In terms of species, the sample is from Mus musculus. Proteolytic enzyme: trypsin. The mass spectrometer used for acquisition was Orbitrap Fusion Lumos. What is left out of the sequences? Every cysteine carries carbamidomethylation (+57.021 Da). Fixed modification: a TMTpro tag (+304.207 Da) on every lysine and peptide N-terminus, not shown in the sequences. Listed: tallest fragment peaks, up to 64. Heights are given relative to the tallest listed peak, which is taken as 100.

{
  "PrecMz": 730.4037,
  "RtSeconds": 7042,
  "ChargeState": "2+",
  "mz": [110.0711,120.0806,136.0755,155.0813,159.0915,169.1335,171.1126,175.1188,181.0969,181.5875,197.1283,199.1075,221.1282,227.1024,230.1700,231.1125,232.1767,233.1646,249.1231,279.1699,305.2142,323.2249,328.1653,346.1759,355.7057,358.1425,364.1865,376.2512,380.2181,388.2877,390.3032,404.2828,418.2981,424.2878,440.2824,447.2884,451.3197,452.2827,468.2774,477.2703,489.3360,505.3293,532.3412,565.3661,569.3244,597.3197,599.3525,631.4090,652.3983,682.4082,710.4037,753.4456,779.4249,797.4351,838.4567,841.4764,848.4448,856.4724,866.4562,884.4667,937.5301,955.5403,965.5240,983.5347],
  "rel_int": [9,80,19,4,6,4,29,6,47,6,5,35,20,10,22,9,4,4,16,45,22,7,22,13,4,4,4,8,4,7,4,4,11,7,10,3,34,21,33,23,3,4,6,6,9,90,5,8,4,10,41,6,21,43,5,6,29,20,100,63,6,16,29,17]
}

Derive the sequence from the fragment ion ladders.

The precursor sits at m/z 730.4037 with charge 2+, so the neutral mass is 1458.793 Da.

From the C-terminus, the y series, with water plus one proton (19.018) as its origin:
y2 279.1699: +260.1521 = a gap consistent with F + L/I
y3 380.2181: +101.0482 = T
y4 477.2703: +97.0522 = P
From the last y ion to the intact peptide (MH+): 982.53 = unidentified residues

b series read N-terminus first; origin at a proton (1.007):
b1 468.2774: +467.2701 = Y with the terminal +304.21
b2 597.3197: +129.0423 = E
b3 710.4037: +113.0840 = L/I
b4 797.4351: +87.0314 = S
b5 884.4667: +87.0316 = S
b6 983.5347: +99.0680 = V

These steps get as far as YELSSVPT[gap 260.1521], leaving the gaps open. Leu and Ile weigh the same, so both are written L.

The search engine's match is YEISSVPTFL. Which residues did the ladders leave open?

FL weighs 260.152, for the gap of 260.1521.
Total: 1458.793 Da calculated, 1458.793 Da from the precursor.

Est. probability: 99%
Peak labels:
120.0806 imm(F)
136.0755 imm(Y)
169.1335 internal-VP-CO
171.1126 internal-PT-CO
181.0969 internal-PT-H2O
197.1283 internal-VP
199.1075 internal-PT
221.1282 internal-TF-CO
231.1125 internal-TF-H2O
249.1231 internal-TF
279.1699 y2
305.2142 intact tag
328.1653 internal-PTF-H2O
346.1759 internal-PTF
380.2181 y3
440.2824 a1
468.2774 b1
477.2703 y4
569.3244 a2
597.3197 b2
682.4082 a3
710.4037 b3
779.4249 b4-H2O
797.4351 b4
856.4724 a5
866.4562 b5-H2O
884.4667 b5
955.5403 a6
965.5240 b6-H2O
983.5347 b6